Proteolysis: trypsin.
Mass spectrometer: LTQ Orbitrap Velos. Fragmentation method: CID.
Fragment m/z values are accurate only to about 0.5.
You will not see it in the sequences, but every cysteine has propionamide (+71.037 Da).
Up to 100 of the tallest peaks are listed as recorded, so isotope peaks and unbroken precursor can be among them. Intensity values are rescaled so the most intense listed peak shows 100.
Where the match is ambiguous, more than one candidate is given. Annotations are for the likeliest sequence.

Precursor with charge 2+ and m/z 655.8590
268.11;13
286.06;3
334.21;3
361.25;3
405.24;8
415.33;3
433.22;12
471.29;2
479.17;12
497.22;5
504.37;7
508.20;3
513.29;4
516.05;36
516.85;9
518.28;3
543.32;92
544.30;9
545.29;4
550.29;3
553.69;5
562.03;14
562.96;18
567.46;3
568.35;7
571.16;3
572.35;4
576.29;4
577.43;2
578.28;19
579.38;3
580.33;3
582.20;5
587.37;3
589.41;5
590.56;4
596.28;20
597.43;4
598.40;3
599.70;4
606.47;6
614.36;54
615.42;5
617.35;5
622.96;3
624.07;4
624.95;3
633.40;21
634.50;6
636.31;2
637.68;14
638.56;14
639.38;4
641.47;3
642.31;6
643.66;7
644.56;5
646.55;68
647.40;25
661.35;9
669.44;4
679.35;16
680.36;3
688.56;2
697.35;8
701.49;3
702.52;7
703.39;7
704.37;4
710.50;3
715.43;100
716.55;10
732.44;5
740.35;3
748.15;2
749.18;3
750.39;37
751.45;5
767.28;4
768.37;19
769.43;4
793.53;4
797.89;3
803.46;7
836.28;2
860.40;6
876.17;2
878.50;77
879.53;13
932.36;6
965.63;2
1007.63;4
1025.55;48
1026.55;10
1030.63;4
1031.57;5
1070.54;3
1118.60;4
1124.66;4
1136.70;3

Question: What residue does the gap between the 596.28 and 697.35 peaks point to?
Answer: The two peaks differ by 101.07; this matches threonine (T), residue mass 101.05.

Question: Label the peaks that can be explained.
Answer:
268.11 b3-18
405.24 a4
415.33 b4-18
433.22 b4
543.32 y5
544.30 y5 13C
562.96 y10^2
568.35 a5
578.28 b5-18
579.38 b5-18 13C
596.28 b5
614.36 y6
615.42 y6 13C
646.55 p-18^2
679.35 b6-18
680.36 b6-18 13C
697.35 b6
715.43 y7
716.55 y7 13C
750.39 b7-18
751.45 b7-18 13C
768.37 b7
769.43 b7 13C
878.50 y8
879.53 y8 13C
1025.55 y9
1026.55 y9 13C
1118.60 b11-18
1124.66 y10
1136.70 b11

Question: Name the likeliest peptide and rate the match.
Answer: VSVFYTAPTAVR (prob. 0.99)